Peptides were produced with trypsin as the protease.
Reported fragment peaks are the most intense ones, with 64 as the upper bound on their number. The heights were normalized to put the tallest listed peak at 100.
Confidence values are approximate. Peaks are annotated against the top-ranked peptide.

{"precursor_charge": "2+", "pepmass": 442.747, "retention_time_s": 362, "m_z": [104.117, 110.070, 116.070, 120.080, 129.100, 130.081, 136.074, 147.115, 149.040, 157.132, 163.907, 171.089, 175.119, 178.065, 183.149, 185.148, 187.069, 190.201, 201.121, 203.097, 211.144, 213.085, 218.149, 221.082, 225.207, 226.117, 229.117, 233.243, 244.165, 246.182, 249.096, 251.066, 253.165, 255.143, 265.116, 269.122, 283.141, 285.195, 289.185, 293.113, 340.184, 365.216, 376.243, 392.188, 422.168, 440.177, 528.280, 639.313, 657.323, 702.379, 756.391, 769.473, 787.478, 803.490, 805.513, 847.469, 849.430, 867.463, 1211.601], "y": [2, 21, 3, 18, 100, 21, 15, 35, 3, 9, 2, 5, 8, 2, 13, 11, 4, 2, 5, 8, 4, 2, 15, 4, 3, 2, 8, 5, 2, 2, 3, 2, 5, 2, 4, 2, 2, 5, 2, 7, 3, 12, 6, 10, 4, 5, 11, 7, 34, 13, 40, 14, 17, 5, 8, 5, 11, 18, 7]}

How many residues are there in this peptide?
Residue count: 7.

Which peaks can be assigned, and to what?
120.080 immonium F | 129.100 y(1)-H2O | 136.074 immonium Y | 201.121 y(2)-NH3 | 211.144 b(2)-NH3 | 218.149 y(2) | 340.184 b(3)-NH3 | 365.216 y(3) | 422.168 int. EYF-H2O | 440.177 int. EYF | 528.280 y(4) | 639.313 y(5)-H2O | 657.323 y(5) | 756.391 y(6)

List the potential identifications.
{"KVEYFAK": 0.99}

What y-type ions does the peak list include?
y2, y3, y4, y5 and y6.

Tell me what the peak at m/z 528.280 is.
For m/z 528.280, the assignment is y(4): the last 4 residues (YFAK), charge 1+.

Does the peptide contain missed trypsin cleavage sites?
Yes; the enzyme missed 1, after K1.